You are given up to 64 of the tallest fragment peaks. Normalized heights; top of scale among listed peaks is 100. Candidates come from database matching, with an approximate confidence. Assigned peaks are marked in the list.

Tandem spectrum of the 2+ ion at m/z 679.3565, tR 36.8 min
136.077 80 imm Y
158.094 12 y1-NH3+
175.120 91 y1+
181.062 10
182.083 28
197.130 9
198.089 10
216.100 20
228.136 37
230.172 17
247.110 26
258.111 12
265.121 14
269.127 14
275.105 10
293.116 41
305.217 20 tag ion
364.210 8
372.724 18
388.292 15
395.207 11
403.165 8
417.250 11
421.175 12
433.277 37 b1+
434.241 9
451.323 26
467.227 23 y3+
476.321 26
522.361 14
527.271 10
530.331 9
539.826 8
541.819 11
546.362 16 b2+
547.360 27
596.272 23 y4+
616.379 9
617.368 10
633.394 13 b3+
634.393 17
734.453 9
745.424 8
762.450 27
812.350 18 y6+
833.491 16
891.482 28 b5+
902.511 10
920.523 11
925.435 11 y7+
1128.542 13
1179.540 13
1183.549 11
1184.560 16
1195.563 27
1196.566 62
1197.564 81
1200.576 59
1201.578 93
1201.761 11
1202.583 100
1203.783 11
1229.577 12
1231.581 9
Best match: [TMTpro]-QLSEEYER
Probability: 99%
Molecular formula: C52[13C]7H93N13[15N]2O21
Error: +10.2 ppm
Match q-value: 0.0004
Order not fixed by the main ion series: Y6-E7

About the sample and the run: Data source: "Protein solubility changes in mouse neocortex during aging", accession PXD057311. Species sampled: Mus musculus. Proteins were cut into peptides with trypsin. Instrument: Orbitrap Exploris 480; fragmentation: HCD.